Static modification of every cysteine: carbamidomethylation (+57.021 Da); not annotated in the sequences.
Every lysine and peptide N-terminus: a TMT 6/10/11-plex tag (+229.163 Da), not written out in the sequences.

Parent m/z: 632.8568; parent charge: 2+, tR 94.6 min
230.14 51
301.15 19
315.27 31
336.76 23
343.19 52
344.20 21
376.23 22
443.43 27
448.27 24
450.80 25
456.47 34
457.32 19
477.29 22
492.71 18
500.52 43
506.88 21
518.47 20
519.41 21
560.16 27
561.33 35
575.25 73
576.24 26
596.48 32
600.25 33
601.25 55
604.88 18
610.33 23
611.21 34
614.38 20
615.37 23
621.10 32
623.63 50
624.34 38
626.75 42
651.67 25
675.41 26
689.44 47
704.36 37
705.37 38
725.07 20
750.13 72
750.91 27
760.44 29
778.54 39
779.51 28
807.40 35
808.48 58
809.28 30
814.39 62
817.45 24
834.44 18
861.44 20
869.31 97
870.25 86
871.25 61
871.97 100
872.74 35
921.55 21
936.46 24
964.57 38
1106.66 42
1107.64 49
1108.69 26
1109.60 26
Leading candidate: AFIQQCIR, probability 90%
Formula: C53[13C]4H94N15[15N]O14S
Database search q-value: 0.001
Protein match: Kinetochore protein NDC80 homolog (NDC80, O14777)
Species: Homo sapiens
Peaks accounted for: b1 = 301.15, y3 or b2 = 448.27, b3 = 561.33, precursor-H2O^2+ = 623.63, b4 = 689.44, y5 = 704.36, y6 or b5 = 817.45, y7 = 964.57

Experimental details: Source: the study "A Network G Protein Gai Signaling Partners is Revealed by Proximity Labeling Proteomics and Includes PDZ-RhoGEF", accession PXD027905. Biological source: Homo sapiens. The digesting enzyme was trypsin. Fragment spectra were generated by CID and measured on Orbitrap Fusion. MS2 resolution: low (0.5 m/z tolerance).